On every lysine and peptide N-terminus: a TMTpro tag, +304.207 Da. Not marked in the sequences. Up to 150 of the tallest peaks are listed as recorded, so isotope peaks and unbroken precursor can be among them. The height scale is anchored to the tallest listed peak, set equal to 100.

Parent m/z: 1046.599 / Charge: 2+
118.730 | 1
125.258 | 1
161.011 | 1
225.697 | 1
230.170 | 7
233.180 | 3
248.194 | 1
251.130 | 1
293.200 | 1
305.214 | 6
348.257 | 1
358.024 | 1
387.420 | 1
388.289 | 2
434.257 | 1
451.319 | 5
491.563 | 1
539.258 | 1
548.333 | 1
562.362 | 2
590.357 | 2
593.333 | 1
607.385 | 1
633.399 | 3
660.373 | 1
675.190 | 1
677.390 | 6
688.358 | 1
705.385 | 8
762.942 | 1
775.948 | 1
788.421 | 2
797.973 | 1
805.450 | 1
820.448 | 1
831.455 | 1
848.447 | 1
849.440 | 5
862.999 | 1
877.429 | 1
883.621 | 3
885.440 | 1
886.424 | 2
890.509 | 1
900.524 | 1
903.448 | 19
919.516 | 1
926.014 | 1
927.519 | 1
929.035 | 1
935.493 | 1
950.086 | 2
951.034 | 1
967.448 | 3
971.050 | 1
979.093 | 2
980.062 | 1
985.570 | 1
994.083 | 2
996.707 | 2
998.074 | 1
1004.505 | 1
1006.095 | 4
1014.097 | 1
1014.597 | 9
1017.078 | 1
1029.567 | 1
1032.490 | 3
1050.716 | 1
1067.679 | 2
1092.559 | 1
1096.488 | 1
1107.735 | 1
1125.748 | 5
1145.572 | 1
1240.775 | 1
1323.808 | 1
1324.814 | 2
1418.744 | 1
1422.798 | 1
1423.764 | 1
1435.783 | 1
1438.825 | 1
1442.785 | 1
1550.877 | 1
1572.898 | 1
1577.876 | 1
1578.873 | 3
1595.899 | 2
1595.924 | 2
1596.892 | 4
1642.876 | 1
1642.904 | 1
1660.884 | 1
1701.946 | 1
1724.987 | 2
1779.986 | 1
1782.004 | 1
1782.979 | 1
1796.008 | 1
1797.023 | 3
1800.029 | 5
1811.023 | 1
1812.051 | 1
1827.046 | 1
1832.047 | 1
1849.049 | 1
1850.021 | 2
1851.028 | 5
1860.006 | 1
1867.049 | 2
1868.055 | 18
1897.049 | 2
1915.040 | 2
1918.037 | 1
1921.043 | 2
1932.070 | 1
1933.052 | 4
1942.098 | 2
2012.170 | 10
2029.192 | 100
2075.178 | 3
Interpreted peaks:
ion	m/z
y1	451.319
y2	883.621
y3	996.707
y4	1125.748
y5	1240.775
b1	434.257
b2	590.357
b3	705.385
b5	967.448
b6	1096.488
y4-18	1107.735
y6-64	1323.808
b3-17	688.358
b4-64	788.421
b5-64	903.448
b6-64	1032.490
b7-64	1145.572
b8-64	1577.876
a2	562.362
a3	677.390
precursor-64^2	1014.597
whole tag	305.214
Match: ERDM[Oxidation]DELKK
Match confidence: high, 90%
Other contenders: none in contention
Chemical formula: C71[13C]21H157N17[15N]6O28S
Share of listed intensity explained: 24%
From protein: Sodium/potassium-transporting ATPase subunit alpha-1 (Atp1a1, Q8VDN2)
Residues: 29-37
Protein's organism: Mus musculus
Observed mass: 2091.183 Da
Order taken from the database: none

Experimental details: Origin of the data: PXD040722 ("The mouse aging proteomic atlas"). The origin of the sample is Mus musculus. Sample conditions: strain: C57BL/6J; genotype: wild type; mixed in run: ages 6, 15, 24 and 30 months. The proteins underwent trypsin digestion. Tandem mass spectra were obtained on Orbitrap Fusion Lumos.